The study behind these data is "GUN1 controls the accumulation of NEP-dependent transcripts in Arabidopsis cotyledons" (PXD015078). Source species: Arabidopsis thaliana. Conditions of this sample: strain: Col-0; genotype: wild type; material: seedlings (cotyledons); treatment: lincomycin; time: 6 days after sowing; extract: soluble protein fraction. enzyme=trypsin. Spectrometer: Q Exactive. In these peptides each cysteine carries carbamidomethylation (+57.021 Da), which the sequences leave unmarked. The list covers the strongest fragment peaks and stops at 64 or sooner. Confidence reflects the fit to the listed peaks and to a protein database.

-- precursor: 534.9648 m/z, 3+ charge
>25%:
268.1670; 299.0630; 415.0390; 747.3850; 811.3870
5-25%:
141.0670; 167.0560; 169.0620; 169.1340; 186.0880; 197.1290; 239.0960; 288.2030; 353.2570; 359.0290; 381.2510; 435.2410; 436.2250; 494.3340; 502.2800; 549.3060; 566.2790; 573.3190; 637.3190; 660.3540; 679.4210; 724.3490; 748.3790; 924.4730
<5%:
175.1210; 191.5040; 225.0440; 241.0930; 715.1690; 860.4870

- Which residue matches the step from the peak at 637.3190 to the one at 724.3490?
  Between the peaks lies a gap of 87.0300, matching serine (S), for which the residue mass is 87.0320.

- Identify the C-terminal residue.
  Arginine (R)

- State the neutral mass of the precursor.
  The expression (m/z − 1.00728) × 3 evaluates to 1601.873 Da.

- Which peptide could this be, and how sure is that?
  ANPVALLLSSAMM[+15.9949]LR [0.90]; alternatively ANPVALLLSSAM[+15.9949]MLR [0.10]

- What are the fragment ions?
  175.1210 → y1
288.2030 → y2
435.2410 → y3
566.2790 → y4
637.3190 → y5
724.3490 → y6
811.3870 → y7
924.4730 → y8
186.0880 → b2
679.4210 → b7
502.2800 → y4-CH4SO
573.3190 → y5-CH4SO
660.3540 → y6-CH4SO
747.3850 → y7-CH4SO
169.0620 → b2-NH3
436.2250 → b5-NH3
549.3060 → b6-NH3
268.1670 → PVA internal
381.2510 → PVAL internal
494.3340 → PVALL internal

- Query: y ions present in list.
  y1, y2, y3, y4, y5, y6, y7 and y8.